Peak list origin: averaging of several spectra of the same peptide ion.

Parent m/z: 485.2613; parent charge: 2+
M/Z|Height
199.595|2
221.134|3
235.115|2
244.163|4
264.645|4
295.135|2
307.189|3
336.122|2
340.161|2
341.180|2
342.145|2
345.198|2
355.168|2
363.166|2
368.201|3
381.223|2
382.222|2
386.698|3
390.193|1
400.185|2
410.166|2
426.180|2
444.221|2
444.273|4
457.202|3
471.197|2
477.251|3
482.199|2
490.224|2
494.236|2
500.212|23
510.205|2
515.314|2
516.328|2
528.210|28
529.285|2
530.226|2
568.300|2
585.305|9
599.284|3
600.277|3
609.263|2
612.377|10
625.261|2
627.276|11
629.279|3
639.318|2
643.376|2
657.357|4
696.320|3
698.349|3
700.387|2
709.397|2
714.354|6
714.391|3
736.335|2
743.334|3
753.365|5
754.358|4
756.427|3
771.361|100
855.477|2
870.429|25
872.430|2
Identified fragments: y2 244.163, y3 381.223, y4²⁺ 264.645, y5 585.305, y6 714.354, y7 771.361, y8 870.429, y5-NH3 568.300, y6-H2O 696.320, y7-H2O 753.365, y7-NH3 754.358, int(HP) 235.115, int(GFH) 342.145, int(EGFH) 471.197
Assignment: VVGEGFHPK 99%
Formula: C45H68N12O12
Calculated mass: 968.5080 Da
Explained intensity: 49%
Species: Zea mays
Order not fixed by the main ion series: P8-K9

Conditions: The sample originates from Zea mays. Fragmented by CID.